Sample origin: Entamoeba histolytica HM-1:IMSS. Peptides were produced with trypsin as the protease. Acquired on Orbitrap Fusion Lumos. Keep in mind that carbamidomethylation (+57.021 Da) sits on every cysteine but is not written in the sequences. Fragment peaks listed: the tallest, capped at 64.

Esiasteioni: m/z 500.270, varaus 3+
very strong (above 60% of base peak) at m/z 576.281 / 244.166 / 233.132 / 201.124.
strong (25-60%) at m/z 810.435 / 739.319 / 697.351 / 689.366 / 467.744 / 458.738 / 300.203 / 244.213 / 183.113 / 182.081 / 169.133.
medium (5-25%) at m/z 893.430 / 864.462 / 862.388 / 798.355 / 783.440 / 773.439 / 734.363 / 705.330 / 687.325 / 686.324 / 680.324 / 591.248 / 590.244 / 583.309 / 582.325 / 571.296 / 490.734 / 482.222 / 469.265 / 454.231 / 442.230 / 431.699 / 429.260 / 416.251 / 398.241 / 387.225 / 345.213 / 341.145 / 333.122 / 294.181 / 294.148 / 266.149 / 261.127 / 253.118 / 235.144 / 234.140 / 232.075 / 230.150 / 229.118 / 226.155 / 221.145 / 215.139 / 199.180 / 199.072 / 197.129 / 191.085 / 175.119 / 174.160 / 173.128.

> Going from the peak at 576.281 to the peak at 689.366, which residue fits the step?
The separation is 113.085, consistent with leucine or isoleucine (L/I) at residue mass 113.084.

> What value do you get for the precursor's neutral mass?
Using (m/z − 1.00728) × 3, the mass is 1497.788 Da.

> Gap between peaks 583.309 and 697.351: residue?
The observed gap, 114.042, agrees with the residue mass of asparagine (N), 114.043.

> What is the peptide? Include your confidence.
{"DLKPENLLCATPK": "99%"}

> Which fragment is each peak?
201.12 [a2] | 226.16 [y2-H2O] | 229.12 [b2] | 244.17 [y2] | 333.12 [int(CAT)] | 341.15 [int(PEN)] | 345.21 [y3] | 398.24 [y4-H2O] | 416.25 [y4] | 454.23 [int(PENL)] | 576.28 [y5] | 583.31 [b5] | 680.32 [b6-NH3] | 689.37 [y6] | 697.35 [b6] | 810.44 [b7]

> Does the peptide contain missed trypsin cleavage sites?
There are none.

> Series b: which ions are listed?
b2, b5, b6 and b7.

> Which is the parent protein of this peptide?
Protein kinase, putative (EHI_053060, C4M3C4), residues 273 to 285.

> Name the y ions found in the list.
y2, y3, y4, y5 and y6.